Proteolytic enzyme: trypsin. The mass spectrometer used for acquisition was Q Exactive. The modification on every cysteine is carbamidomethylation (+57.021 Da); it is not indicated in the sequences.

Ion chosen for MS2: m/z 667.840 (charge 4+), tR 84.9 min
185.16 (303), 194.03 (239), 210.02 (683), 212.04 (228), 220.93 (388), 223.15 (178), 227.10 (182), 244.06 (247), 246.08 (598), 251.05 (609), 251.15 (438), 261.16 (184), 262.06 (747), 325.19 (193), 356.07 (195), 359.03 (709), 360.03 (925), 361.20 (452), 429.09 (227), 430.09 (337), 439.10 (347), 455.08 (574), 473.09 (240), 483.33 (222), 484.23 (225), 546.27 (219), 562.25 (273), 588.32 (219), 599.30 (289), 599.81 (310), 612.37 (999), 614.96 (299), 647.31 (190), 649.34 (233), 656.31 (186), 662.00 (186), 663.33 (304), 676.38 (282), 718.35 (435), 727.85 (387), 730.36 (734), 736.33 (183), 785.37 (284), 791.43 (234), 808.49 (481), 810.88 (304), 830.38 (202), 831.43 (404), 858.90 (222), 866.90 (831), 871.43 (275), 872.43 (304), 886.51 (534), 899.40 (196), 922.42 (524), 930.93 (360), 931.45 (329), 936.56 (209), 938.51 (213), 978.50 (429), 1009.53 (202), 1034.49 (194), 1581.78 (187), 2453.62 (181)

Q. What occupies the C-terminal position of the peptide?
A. That is arginine (R).

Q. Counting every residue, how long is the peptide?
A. Number of residues: 23.

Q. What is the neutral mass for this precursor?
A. Taking the proton mass 1.00728 off the m/z and then multiplying by 4 gives 2667.331 Da.

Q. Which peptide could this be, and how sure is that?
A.
  KQLIEPVQYDEQGMAFSKSEGKR, 99%

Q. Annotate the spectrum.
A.
m/z 791.43: y7
m/z 938.51: y8
m/z 1009.53: y9
m/z 599.30: y11 2+
m/z 663.33: y12 2+
m/z 727.85: y13 2+
m/z 785.37: y14 2+
m/z 866.90: y15 2+
m/z 930.93: y16 2+
m/z 483.33: b4
m/z 612.37: b5
m/z 808.49: b7
m/z 936.56: b8
m/z 922.42: y16-NH3 2+
m/z 325.19: PVQ internal
m/z 599.81: y11 2+ isotope

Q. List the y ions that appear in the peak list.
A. y7, y8, y9, y11, y12, y13, y14, y15 and y16.

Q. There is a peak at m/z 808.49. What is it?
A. The peak at m/z 808.49 is b7: the first 7 residues (KQLIEPV), charge 1+.

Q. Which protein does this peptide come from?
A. Small ribosomal subunit protein uS9m (MRPS9, P82933, Homo sapiens), residues 254 to 276.